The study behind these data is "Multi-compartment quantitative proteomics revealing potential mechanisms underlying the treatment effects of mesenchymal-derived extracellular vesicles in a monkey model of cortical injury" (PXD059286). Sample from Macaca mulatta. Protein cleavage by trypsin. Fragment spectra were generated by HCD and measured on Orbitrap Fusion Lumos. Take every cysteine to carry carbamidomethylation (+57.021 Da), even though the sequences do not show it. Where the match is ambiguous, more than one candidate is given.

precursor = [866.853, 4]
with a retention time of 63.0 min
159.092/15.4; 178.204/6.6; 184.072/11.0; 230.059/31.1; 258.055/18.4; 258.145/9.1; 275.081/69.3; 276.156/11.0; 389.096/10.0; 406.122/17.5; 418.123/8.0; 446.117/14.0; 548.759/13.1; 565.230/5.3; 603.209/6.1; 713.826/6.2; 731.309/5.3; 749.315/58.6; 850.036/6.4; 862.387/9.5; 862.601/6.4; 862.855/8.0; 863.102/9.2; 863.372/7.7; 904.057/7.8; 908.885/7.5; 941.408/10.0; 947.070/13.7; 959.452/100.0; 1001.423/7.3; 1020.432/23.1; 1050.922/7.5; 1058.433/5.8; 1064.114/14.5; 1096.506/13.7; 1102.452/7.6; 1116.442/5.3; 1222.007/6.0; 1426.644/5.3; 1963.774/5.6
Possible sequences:
- CNMGYEYSERGDSVCTESGWHPLPSCEEK (confidence 0.90)
Chemical formula: C143H210N40O53S4 | Share of listed intensity explained: 79% | Bond coverage: 12 of 28 | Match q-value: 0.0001 | Measured neutral mass: 3463.383 Da | Residues the ladder does not order: C1-N2, Y7-V14, C15-E17, S18-W20, P22-L23, P24-S25, C26-E27, E28-K29
Annotation: 276.16 is y2; 565.23 is y4; 749.32 is y6; 959.45 is y8; 1096.51 is y9; 548.76 is y9(2+); 1426.64 is y12; 713.83 is y12(2+); 908.89 is y15(2+); 904.06 is y23(3+); 947.07 is y24(3+); 1001.42 is y25(3+); 1020.43 is y26(3+); 1064.11 is y27(3+); 275.08 is b2; 406.12 is b3; 258.15 is y2-H2O; 731.31 is y6-H2O; 258.06 is b2-NH3; 389.10 is b3-NH3; 446.12 is b4-NH3; 862.60 is prec-NH3(4+); 603.21 is internal-PSCEE; 159.09 is imm W; 862.86 is prec-NH3(4+) 13C; 863.10 is prec-NH3(4+) 13C2